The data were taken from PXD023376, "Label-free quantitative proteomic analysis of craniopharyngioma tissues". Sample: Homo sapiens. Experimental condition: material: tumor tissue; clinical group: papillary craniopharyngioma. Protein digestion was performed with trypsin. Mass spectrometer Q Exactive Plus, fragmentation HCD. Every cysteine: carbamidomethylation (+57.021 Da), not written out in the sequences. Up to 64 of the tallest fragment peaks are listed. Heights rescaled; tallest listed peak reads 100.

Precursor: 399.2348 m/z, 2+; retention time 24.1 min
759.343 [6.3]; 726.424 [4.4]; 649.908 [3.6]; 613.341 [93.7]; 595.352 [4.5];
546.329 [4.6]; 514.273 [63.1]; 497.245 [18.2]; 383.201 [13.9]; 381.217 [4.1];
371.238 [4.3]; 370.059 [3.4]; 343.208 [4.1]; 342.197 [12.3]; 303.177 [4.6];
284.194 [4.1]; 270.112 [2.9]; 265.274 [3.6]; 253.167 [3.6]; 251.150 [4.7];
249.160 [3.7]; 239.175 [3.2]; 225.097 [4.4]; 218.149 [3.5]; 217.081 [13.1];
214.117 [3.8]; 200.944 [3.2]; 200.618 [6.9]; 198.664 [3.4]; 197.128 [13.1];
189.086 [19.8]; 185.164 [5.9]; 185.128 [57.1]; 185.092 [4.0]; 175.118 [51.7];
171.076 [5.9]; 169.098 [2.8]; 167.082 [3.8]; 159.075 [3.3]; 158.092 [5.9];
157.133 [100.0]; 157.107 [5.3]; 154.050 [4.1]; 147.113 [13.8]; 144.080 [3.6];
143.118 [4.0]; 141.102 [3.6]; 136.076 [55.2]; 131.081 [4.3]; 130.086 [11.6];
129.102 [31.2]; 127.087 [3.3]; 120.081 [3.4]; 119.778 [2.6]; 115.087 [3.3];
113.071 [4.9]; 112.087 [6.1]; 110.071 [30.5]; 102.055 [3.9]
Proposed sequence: ALVNPQR
Reliability: high
Mass error: -0.6 ppm
Share of listed intensity explained: 56%
Bonds covered: 5 of 6
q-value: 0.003
Taxon: Homo sapiens
Observed mass: 796.455 Da
Specificity: one end was not made by the enzyme
Order not fixed by the main ion series: N4-P5
Fragment matches:
157.133 a(2)
613.341 y(5)
514.273 y(4)
185.128 b(2)
175.118 y(1)
497.245 y(4)-17
383.201 y(3)-17
112.087 Imm-R-17
158.092 y(1)-17
157.107 y(1)-18
303.177 y(2)
726.424 y(6)
381.217 b(4)-17
284.194 b(3)
214.117 internal-VN